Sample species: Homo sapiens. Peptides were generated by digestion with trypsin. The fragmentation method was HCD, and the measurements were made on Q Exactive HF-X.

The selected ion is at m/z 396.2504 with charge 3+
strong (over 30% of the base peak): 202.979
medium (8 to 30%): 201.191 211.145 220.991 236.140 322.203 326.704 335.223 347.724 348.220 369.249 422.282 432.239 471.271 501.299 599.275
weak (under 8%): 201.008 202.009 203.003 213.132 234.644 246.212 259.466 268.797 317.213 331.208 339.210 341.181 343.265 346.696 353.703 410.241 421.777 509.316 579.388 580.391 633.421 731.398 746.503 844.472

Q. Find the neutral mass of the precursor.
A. Neutral mass = 3 × (m/z − 1.00728) = 1185.729 Da.

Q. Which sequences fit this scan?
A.
1. K(+4.03)IPLK(+4.03)PS(+79.97)PSK(+4.03) (0.85)
2. K(+4.03)IPLK(+4.03)PSPS(+79.97)K(+4.03) (0.10)
Positional isomers that this scan does not fully resolve.

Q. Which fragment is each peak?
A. y3 = 335.223; y5 = 599.275; y6 = 731.398; y7 = 844.472; y8^2 = 471.271; b2 = 246.212; b3 = 343.265; y3-H2O = 317.213; y5-H3PO4 = 501.299; y6-H3PO4 = 633.421; y7-H3PO4 = 746.503; y8-H3PO4^2 = 422.282

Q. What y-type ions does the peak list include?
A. y3, y5, y6, y7 and y8.